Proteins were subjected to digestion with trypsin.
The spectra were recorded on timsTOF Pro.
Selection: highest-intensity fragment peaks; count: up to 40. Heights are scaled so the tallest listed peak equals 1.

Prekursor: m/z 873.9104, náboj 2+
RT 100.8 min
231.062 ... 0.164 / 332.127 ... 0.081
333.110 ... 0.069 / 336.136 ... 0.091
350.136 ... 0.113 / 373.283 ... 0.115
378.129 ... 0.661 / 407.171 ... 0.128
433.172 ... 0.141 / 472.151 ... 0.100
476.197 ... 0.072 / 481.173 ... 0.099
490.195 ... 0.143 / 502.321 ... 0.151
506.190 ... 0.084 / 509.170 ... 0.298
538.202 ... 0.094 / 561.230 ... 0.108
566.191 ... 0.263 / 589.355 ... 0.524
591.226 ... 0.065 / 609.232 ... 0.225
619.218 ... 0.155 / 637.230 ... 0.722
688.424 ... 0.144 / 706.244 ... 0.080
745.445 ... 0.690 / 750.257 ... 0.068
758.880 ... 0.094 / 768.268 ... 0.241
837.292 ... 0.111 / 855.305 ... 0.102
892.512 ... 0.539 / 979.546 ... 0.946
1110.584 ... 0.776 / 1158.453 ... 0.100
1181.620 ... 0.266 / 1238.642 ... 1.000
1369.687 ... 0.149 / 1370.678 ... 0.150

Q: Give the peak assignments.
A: 231.062 is b2+, 336.136 is FMG internal, 350.136 is a3+, 373.283 is y3+, 378.129 is b3+, 407.171 is FMGA internal, 481.173 is a4+, 502.321 is y4+, 509.170 is b4+, 566.191 is b5+, 589.355 is y5+, 609.232 is a6+, 619.218 is b6-H2O+, 637.230 is b6+, 688.424 is y6+, 745.445 is y7+, 750.257 is b7-H2O+, 758.880 is y14++, 768.268 is b7+, 837.292 is b8-H2O+, 855.305 is b8+, 892.512 is y8+, 979.546 is y9+, 1110.584 is y10+, 1158.453 is b11+, 1181.620 is y11+, 1238.642 is y12+, 1369.687 is y13+, 1370.678 is y13+ isotope

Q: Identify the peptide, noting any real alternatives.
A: N[Deamidated]DFMGAMSFGVSELLK - 0.99

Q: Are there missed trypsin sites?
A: No.

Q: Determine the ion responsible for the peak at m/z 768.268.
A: The m/z 768.268 peak is b7+, meaning the first 7 residues (NDFMGAM), charge 1+.

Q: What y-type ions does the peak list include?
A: y3, y4, y5, y6, y7, y8, y9, y10, y11, y12, y13 and y14.